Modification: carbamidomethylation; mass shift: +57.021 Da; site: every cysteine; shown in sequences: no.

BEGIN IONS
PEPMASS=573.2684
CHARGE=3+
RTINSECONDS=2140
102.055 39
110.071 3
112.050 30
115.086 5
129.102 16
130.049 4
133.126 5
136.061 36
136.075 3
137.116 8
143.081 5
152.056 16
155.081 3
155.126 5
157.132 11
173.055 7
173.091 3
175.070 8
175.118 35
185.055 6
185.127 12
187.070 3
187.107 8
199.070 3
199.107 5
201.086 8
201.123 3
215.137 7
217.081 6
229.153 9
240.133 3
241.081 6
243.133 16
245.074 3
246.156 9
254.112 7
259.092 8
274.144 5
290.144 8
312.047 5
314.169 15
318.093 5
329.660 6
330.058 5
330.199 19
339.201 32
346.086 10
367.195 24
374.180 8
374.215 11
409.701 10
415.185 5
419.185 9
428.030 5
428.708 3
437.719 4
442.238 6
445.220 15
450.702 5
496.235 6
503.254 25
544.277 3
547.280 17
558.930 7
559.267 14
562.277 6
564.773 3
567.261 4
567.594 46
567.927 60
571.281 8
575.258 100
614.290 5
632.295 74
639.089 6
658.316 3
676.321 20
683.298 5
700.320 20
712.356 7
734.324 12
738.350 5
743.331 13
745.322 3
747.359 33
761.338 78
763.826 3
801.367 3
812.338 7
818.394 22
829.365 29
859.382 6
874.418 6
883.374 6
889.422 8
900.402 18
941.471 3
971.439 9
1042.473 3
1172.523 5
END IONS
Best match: [Carbamyl]-RLEEEEAAAEKEDR, probability 99%
Mods: carbamylation on the N-terminus; Elemental formula: C68H112N22O30; Theoretical neutral mass: 1716.7915 Da; Precursor error: -4.7 ppm; Source protein: 28S rRNA (uridine-N(3))-methyltransferase (SPOUT1, Q5T280); Order not shown by the fragments: R1-E3
Peak labels:
102.055 Imm-E
175.118 y1
274.144 y4^2+
290.144 y2
329.660 y5-H2O^2+
374.180 y6^2+
409.701 y7^2+
415.185 b6^2+
419.185 y3
442.238 b3
445.220 y8^2+
450.702 b7^2+
547.280 y4
567.261 prec-H2O^3+
567.594 prec-NH3^3+
567.927 prec-NH3^3+ isotope
571.281 b4
658.316 y5-H2O
676.321 y5
683.298 b5-NH3
700.320 b5
747.359 y6
763.826 b13-NH3^2+
801.367 y7-NH3
812.338 b6-NH3
818.394 y7
829.365 b6
883.374 b7-NH3
900.402 b7
971.439 b8
1042.473 b9

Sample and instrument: organism=Homo sapiens. Recorded for this sample: extract: whole proteome; method: triplex SILAC (light/medium/heavy), basic reversed-phase fractionation, Q Exactive; silac mix: light lenalidomide 1 uM, medium lenalidomide 10 uM, heavy DMSO; fraction: A. Proteins were proteolysed with trypsin. Method used for fragmentation: HCD.